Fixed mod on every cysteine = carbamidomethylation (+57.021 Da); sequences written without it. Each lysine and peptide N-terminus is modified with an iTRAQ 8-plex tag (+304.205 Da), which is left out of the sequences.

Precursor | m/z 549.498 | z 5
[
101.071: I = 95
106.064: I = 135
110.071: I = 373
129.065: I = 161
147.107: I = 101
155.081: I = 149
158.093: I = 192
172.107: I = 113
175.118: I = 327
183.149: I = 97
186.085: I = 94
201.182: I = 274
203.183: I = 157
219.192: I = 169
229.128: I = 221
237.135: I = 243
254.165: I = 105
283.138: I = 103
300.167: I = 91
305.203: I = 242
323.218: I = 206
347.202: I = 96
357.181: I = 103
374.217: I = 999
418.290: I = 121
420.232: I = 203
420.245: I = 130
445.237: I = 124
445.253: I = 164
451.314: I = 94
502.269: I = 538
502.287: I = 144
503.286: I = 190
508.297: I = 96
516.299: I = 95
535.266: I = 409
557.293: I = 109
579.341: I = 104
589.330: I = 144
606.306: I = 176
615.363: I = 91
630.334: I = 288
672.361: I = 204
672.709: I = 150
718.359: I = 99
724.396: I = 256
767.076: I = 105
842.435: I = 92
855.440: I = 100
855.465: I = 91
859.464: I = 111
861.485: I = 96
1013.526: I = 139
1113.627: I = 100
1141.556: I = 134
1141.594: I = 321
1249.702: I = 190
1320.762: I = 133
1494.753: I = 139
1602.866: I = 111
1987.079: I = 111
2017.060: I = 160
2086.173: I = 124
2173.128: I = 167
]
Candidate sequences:
- DDAPRPGQPGQAPRPIGVGAGAGAAR	very high
PTMs: only the fixed ones | Molecular formula: C109[13C]7H191N40[15N]O36 | Matched intensity: 52% | Protein: 40S ribosomal protein S26 (Ahy_A10g050891, A0A445BAT1) | Protein's organism: Arachis hypogaea | Observed mass: 2742.454 Da | Residues the ladder does not order: P4-R5, P6-G7, P9-Q11, P13-G17, G23-A25
Peak identities:
101.07 → immonium Q
129.07 → GA internal
155.08 → PG internal
158.09 → y1-NH3
175.12 → y1
186.09 → GQ internal
229.13 → y2-NH3
300.17 → y3-NH3
374.22 → y4
420.25 → b1
445.25 → y5
502.27 → y6
535.27 → b2
606.31 → b3
630.33 → y8
672.36 → b17(3+)
724.40 → b19(3+)
767.08 → b21(3+)
842.44 → b5-NH3
859.46 → b5
1013.53 → b7
1141.59 → b8
1249.70 → y14
1320.76 → y15
1494.75 → b12
1602.87 → y18

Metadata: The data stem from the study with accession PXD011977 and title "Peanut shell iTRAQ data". The material is from Arachis hypogaea. Sample conditions: run type: fraction series; material: shell; extract: high-pH reversed-phase peptide fraction; itraq channels: mixed treatment conditions. The digesting enzyme was trypsin. Data acquired on TripleTOF 5600.